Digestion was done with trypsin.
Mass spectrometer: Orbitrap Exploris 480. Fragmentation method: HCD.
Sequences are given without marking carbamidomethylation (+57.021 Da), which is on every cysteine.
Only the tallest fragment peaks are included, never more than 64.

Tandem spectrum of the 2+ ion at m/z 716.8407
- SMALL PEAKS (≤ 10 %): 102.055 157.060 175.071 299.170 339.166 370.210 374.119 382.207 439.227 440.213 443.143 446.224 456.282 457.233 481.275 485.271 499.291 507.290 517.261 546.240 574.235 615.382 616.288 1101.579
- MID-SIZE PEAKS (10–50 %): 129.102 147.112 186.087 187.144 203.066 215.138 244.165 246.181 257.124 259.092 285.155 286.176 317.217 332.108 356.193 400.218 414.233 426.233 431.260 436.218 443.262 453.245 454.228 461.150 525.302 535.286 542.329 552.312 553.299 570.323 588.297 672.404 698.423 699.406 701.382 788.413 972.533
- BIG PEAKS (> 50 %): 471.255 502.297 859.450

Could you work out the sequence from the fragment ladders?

The precursor at m/z 716.8407 with charge 2+ has a neutral mass of 1431.667 Da.

Beginning at water plus a proton (19.018), read the y ions from the C-terminus:
y1 147.112: +128.094 = K
y2 244.165: +97.053 = P
y4 446.224: +202.059 = a gap, perhaps A + M, or D + S
y5 517.261: +71.037 = A
y6 588.297: +71.036 = A
y7 701.382: +113.085 = L/I
y8 788.413: +87.031 = S
y9 859.450: +71.037 = A
y10 972.533: +113.083 = L/I
y11 1101.579: +129.046 = E
From the final y ion to the full peptide (MH+): 331.10 = a gap, left open

b ladder as read from the N-terminus, with a proton (1.007) as the base:
b2 203.066: +202.059 = a gap, perhaps A + M, or D + S
b3 332.108: +129.042 = E
b4 461.150: +129.042 = E
b5 574.235: +113.085 = L/I

Together the steps give <202.059>EELASLAA<202.059>PK, with each open stretch written as its mass. I and L are not distinguished.

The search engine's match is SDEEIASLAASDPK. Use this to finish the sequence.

- SD: calculated 202.059, observed 202.059
- SD: calculated 202.059, observed 202.059
Total: 1431.673 Da calculated, 1431.667 Da from the precursor.

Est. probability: 99%
Assigned peaks:
y1	147.11
y2	244.17
y4	446.22
y5	517.26
y6	588.30
y7	701.38
y8	788.41
y9	859.45
y10	972.53
y11	1101.58
b2	203.07
b3	332.11
b4	461.15
b5	574.24
y1-18	129.10
b4-18	443.14
a2	175.07
a5	546.24
internal DEE	374.12
Imm-E	102.06